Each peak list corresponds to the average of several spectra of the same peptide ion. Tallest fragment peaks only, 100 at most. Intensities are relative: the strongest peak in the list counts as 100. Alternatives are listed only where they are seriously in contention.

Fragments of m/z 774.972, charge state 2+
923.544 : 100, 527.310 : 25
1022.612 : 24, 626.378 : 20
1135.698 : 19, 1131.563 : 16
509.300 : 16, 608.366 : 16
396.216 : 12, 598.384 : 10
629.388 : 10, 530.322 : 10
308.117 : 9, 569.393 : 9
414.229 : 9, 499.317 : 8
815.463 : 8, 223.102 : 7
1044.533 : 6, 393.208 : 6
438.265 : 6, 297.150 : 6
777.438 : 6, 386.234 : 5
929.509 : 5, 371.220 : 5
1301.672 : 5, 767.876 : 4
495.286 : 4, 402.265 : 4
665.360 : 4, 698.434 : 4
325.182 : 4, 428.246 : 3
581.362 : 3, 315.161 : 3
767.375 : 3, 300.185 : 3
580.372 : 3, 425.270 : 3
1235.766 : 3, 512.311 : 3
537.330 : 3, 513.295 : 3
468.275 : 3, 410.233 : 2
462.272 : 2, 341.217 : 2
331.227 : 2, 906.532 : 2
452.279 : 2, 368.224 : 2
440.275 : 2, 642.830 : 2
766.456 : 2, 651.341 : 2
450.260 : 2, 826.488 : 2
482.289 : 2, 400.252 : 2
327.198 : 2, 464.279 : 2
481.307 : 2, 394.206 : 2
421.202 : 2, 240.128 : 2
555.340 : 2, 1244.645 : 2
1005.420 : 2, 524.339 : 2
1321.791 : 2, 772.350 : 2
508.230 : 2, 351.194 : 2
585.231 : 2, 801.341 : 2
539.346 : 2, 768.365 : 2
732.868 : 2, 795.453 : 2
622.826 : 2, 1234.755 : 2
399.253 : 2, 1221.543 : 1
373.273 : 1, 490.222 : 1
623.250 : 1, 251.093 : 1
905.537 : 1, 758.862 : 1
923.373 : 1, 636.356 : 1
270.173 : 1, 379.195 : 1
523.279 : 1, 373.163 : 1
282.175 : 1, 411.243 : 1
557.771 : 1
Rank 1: GVASVLVPQEPVLLK
Certainty: 99%
Elemental formula: C72H125N17O20; Calculated monoisotopic mass: 1547.9287 Da; Stretches of unproven order: G1-A3, P11-V12, L13-K15
Fragment assignments:
- 282.175: int SVL-H2O
- 297.150: b4-H2O+
- 300.185: int SVL
- 315.161: b4+
- 325.182: int VPQ
- 371.220: int ASVL
- 373.273: y3+
- 386.234: a5+
- 396.216: b5-H2O+
- 399.253: int SVLV
- 414.229: b5+
- 438.265: int LVPQ
- 462.272: y8++
- 499.317: a6+
- 509.300: b6-H2O+
- 527.310: b6+
- 569.393: y5+
- 598.384: a7+
- 608.366: b7-H2O+
- 626.378: b7+
- 698.434: y6+
- 766.456: precursor-NH3++
- 826.488: y7+
- 905.537: y8-H2O+
- 923.544: y8+
- 1022.612: y9+
- 1135.698: y10+
- 1234.755: y11+
- 1321.791: y12+

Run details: Sample: Zea mays. Fragmentation method: CID.